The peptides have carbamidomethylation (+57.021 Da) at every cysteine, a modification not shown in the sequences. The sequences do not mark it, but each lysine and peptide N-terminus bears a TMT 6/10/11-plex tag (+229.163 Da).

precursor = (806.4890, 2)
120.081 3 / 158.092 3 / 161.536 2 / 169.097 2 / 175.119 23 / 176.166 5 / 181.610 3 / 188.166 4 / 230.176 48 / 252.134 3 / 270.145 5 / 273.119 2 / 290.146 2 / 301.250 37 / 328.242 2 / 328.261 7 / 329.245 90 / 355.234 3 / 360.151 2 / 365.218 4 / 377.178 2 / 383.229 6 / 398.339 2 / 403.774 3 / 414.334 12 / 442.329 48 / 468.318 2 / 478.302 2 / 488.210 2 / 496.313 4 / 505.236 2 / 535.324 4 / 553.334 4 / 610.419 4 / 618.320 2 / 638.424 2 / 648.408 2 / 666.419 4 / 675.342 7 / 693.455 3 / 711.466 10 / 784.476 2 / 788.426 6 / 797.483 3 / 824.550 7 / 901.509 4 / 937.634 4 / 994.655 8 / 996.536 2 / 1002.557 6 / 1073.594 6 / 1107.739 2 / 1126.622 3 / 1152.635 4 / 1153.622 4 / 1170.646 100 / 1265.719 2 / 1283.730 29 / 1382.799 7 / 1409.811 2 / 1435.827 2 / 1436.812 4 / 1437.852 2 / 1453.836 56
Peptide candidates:
#1 VIPATILGIQSDR, 99%
Explained intensity: 43%; Residues whose order the peaks leave open: none
Peak assignments: {"y1-NH3": 158.092, "int. PA": 169.097, "y1": 175.119, "int. PAT-H2O": 252.134, "int. PAT": 270.145, "y2-NH3": 273.119, "y2": 290.146, "y3-NH3": 360.151, "y3": 377.178, "int. IPAT": 383.229, "y4-NH3": 488.210, "int. PATIL": 496.313, "y4": 505.236, "int. PATILG": 553.334, "b4": 610.419, "y5": 618.320, "y6": 675.342, "b5-H2O": 693.455, "b5": 711.466, "y7": 788.426, "precursor-H2O^2": 797.483, "b6": 824.550, "y8": 901.509, "b7": 937.634, "b8": 994.655, "y9": 1002.557, "y10": 1073.594, "b9": 1107.739, "y11-H2O": 1152.635, "y11-NH3": 1153.622, "y11": 1170.646, "y12-H2O": 1265.719, "y12": 1283.730, "b12": 1437.852}

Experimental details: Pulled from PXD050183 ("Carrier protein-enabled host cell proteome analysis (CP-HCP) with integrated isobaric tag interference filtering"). The sample was taken from Escherichia coli. Sample details: strain: DH5-alpha; material: cell lysate digest; medium: LB broth. Protease: trypsin. Mass spectrometer: Orbitrap Fusion. Fragmentation method: HCD.